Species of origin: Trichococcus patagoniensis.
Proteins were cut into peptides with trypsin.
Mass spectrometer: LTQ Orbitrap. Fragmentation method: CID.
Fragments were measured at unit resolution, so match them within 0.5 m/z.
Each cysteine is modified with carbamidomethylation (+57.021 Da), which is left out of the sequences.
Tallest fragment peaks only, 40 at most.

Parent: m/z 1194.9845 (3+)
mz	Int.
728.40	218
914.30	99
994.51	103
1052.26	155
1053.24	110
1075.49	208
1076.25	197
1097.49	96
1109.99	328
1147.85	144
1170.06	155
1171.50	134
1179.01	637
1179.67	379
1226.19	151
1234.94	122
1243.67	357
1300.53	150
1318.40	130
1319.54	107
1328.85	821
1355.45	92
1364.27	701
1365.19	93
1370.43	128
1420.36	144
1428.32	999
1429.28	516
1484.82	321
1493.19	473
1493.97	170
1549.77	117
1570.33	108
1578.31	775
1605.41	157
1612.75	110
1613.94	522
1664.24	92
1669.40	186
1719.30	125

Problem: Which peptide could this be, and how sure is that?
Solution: {"AALTAGLEEAGIEPSKRGEALSIEQFADLANALVK": "99%"}

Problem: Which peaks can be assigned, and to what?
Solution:
- y7, 728.40
- b27+++ or y9, 914.30
- b31+++, 1052.26
- b12, 1097.49
- y32+++, 1109.99
- y33+++, 1147.85
- y34+++ or y11-H2O, 1171.50
- y22++, 1179.01
- y23++, 1243.67
- y24++, 1300.53
- y25++, 1328.85
- y26-H2O++, 1355.45
- y26++, 1364.27
- b28++, 1428.32
- b29++, 1484.82
- y28++, 1493.19
- y29++, 1549.77
- y30++, 1578.31
- b32++, 1612.75
- y31++, 1613.94
- y32++, 1664.24
- b33++, 1669.40
- b34++, 1719.30

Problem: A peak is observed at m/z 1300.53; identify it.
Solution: m/z 1300.53 = y24++; the last 24 residues (IEPSKRGEALSIEQFADLANALVK), charge 2+.